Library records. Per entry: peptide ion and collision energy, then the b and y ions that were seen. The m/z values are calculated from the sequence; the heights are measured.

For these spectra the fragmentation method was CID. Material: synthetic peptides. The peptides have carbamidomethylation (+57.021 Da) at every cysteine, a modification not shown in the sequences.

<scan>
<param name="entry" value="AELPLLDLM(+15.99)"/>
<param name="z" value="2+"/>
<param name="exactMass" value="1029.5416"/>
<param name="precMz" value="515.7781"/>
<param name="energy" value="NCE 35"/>
<productMz>166.053 201.087 279.137 314.171 394.164 411.224 507.248 524.308 620.332 637.392 717.385 752.419 865.503</productMz>
<RelativeIntensity>5 4 8 8 72 1 16 4 1 100 22 9 3</RelativeIntensity>
<ion>"y(1)+" "b(2)+" "y(2)+" "b(3)+" "y(3)+" "b(4)+" "y(4)+" "b(5)+" "y(5)+" "b(6)+" "y(6)+" "b(7)+" "b(8)+"</ion>
</scan>

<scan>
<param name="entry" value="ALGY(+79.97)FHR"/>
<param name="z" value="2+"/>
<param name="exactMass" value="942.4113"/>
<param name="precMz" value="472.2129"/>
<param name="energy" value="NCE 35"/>
<productMz>175.119 185.128 242.150 312.178 351.642 380.152 436.694 459.246 485.180 632.248 702.276 759.297 769.307</productMz>
<RelativeIntensity>4 12 2 4 3 59 32 13 5 2 7 100 6</RelativeIntensity>
<ion>"y(1)+" "b(2)+" "b(3)+" "y(2)+" "y(4)++" "y(5)++" "y(6)++" "y(3)+" "b(4)+" "b(5)+" "y(4)+" "y(5)+" "b(6)+"</ion>
</scan>

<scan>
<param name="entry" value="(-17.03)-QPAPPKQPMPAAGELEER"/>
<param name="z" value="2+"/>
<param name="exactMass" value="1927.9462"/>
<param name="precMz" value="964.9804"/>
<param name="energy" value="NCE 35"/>
<productMz>304.162 377.182 433.204 546.288 602.330 675.331 728.367 730.388 732.352 776.893 803.389 825.419 827.441 860.938 971.479 1102.520 1197.609 1199.573 1327.631 1383.673 1455.726 1552.779 1625.799 1754.842</productMz>
<RelativeIntensity>1 2 3 4 4 1 1 20 6 2 4 42 2 6 14 3 2 100 12 2 2 2 2 2</RelativeIntensity>
<ion>"y(2)+" "b(4)+" "y(3)+" "y(4)+" "b(6)+" "y(5)+" "y(13)++" "b(7)+" "y(6)+" "y(14)++" "y(7)+" "y(15)++" "b(8)+" "y(16)++" "y(9)+" "y(10)+" "b(12)+" "y(11)+" "y(12)+" "b(14)+" "y(13)+" "y(14)+" "b(16)+" "b(17)+"</ion>
</scan>

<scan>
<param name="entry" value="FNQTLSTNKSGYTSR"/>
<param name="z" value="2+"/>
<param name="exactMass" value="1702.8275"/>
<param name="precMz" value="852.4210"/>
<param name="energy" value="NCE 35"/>
<productMz>262.119 363.199 390.177 456.730 491.225 526.262 550.770 583.283 589.794 604.309 607.312 657.836 670.315 671.325 691.341 721.849 778.887 792.389 798.410 906.432 912.453 1013.501 1034.526 1100.533 1121.559 1178.580 1213.617 1314.665 1341.643 1442.691</productMz>
<RelativeIntensity>6 4 6 7 6 7 3 23 2 7 3 7 46 14 4 14 15 1 29 4 24 33 3 100 6 4 34 25 5 4</RelativeIntensity>
<ion>"b(2)+" "y(3)+" "b(3)+" "y(8)++" "b(4)+" "y(4)+" "y(10)++" "y(5)+" "b(11)++" "b(5)+" "y(11)++" "y(12)++" "y(6)+" "b(12)++" "b(6)+" "b(13)++" "y(14)++" "b(7)+" "y(7)+" "b(8)+" "y(8)+" "y(9)+" "b(9)+" "y(10)+" "b(10)+" "b(11)+" "y(11)+" "y(12)+" "b(12)+" "b(13)+"</ion>
</scan>

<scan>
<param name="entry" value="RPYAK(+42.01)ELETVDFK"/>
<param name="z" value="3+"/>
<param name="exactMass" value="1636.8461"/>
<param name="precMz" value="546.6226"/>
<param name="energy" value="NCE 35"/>
<productMz>254.161 294.181 305.166 329.687 369.687 394.208 409.208 417.224 426.229 450.751 488.262 490.750 508.277 515.272 565.796 575.803 609.324 611.322 615.330 658.367 672.843 692.853 738.367 746.378 787.410 851.451 900.494 980.494 1029.536</productMz>
<RelativeIntensity>12 20 4 28 3 40 13 13 11 100 6 5 17 68 21 3 45 4 11 10 23 9 52 10 24 21 5 10 3</RelativeIntensity>
<ion>"b(2)+" "y(2)+" "y(5)++" "b(5)++" "y(6)++" "b(6)++" "y(3)+" "b(3)+" "y(7)++" "b(7)++" "b(4)+" "y(8)++" "y(4)+" "b(8)++" "b(9)++" "y(9)++" "y(5)+" "y(10)++" "b(10)++" "b(5)+" "b(11)++" "y(11)++" "y(6)+" "b(12)++" "b(6)+" "y(7)+" "b(7)+" "y(8)+" "b(8)+"</ion>
</scan>

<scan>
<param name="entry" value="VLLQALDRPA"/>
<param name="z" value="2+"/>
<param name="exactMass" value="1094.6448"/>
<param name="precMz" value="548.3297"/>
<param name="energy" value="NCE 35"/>
<productMz>187.108 213.160 326.244 343.209 385.711 442.253 454.302 455.279 458.236 498.795 503.806 525.340 571.320 638.424 642.357 753.451 770.416 883.500 909.552 996.584</productMz>
<RelativeIntensity>42 21 17 23 3 51 19 20 55 6 19 40 52 20 55 21 43 34 100 2</RelativeIntensity>
<ion>"y(2)+" "b(2)+" "b(3)+" "y(3)+" "y(7)++" "y(8)++" "b(4)+" "b(8)++" "y(4)+" "y(9)++" "b(9)++" "b(5)+" "y(5)+" "b(6)+" "y(6)+" "b(7)+" "y(7)+" "y(8)+" "b(8)+" "y(9)+"</ion>
</scan>

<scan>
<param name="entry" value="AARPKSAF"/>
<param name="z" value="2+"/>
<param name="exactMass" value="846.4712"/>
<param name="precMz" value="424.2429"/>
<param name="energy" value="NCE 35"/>
<productMz>143.081 166.086 226.629 237.123 262.669 299.183 306.185 324.155 341.703 353.206 388.724 396.235 452.250 524.330 549.303 611.362 682.399 705.404 776.441</productMz>
<RelativeIntensity>4 46 8 19 21 43 13 12 100 6 9 3 1 90 30 21 32 5 1</RelativeIntensity>
<ion>"b(2)+" "y(1)+" "y(4)++" "y(2)+" "b(5)++" "b(3)+" "b(6)++" "y(3)+" "b(7)++" "y(6)++" "y(7)++" "b(4)+" "y(4)+" "b(5)+" "y(5)+" "b(6)+" "b(7)+" "y(6)+" "y(7)+"</ion>
</scan>

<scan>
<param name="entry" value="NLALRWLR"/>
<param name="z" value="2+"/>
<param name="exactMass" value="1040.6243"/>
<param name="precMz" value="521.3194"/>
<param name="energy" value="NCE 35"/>
<productMz>175.119 228.134 288.203 299.171 372.237 377.722 407.756 412.255 434.264 464.298 474.282 568.357 630.383 743.468 754.436 814.505 867.520</productMz>
<RelativeIntensity>50 43 14 32 11 14 32 7 4 25 54 29 11 11 71 14 100</RelativeIntensity>
<ion>"y(1)+" "b(2)+" "y(2)+" "b(3)+" "y(5)++" "b(6)++" "y(6)++" "b(4)+" "b(7)++" "y(7)++" "y(3)+" "b(5)+" "y(4)+" "y(5)+" "b(6)+" "y(6)+" "b(7)+"</ion>
</scan>

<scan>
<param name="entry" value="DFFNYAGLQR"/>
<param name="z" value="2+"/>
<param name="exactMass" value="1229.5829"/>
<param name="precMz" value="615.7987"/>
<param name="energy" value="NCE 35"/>
<productMz>175.119 263.103 272.664 303.178 410.171 411.217 416.262 473.283 484.751 524.214 544.320 558.285 687.277 707.383 758.314 815.336 821.426 928.420 968.495 1056.479</productMz>
<RelativeIntensity>11 18 9 20 11 3 10 88 45 14 100 7 49 34 28 4 40 10 22 6</RelativeIntensity>
<ion>"y(1)+" "b(2)+" "y(5)++" "y(2)+" "b(3)+" "y(7)++" "y(3)+" "y(4)+" "y(8)++" "b(4)+" "y(5)+" "y(9)++" "b(5)+" "y(6)+" "b(6)+" "b(7)+" "y(7)+" "b(8)+" "y(8)+" "b(9)+"</ion>
</scan>